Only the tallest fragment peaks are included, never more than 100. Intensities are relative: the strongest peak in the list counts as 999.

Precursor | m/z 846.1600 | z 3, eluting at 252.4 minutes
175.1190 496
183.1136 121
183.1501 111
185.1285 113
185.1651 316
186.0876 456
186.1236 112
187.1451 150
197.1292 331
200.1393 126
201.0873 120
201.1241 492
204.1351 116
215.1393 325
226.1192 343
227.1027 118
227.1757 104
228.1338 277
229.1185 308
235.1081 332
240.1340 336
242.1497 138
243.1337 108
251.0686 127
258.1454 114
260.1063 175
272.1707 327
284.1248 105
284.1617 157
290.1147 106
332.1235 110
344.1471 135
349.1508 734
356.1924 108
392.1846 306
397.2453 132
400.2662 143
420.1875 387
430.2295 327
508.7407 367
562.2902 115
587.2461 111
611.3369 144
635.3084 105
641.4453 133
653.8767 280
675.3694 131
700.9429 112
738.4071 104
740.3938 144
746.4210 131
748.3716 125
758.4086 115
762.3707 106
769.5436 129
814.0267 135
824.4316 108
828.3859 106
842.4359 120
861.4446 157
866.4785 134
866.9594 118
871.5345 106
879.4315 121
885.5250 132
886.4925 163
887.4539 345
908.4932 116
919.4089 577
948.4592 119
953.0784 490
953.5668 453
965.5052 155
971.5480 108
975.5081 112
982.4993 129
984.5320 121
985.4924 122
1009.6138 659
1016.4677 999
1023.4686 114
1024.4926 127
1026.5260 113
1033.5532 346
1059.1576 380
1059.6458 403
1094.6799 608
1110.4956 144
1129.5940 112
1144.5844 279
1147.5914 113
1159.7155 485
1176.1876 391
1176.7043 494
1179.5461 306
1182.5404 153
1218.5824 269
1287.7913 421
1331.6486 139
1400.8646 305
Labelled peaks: 175.1190 is y1, 186.0876 is b2, 272.1707 is y2, 332.1235 is b3-NH3, 349.1508 is b3, 392.1846 is internal-LYD, 400.2662 is y3, 420.1875 is b4, 641.4453 is y5, 700.9429 is y11++, 746.4210 is b13++, 769.5436 is y6, 814.0267 is y13++, 871.5345 is y14++, 953.0784 is y15++, 1009.6138 is y16++, 1059.1576 is y17++, 1094.6799 is y18++, 1176.1876 is y19++, 1287.7913 is y10, 1400.8646 is y11
Call: NAYAVLYDIILKNFEKLKKPR
Reliability: high
Modified residues: none
Elemental formula: C120H194N30O30
Calculated mass: 2535.4577 Da
Explained intensity: 30%
Backbone bonds with an ion: 15 of 20
Neutral mass: 2535.458 Da

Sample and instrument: Derived from Homo sapiens. Sample conditions: material: colon mucosa biopsy (sigmoid); clinical group: ulcerative colitis (non-inflamed tissue); method: nanoLC C18, Q Exactive Plus, positive DDA, label-free. Digestion was done with trypsin. Peptide fragmentation: HCD.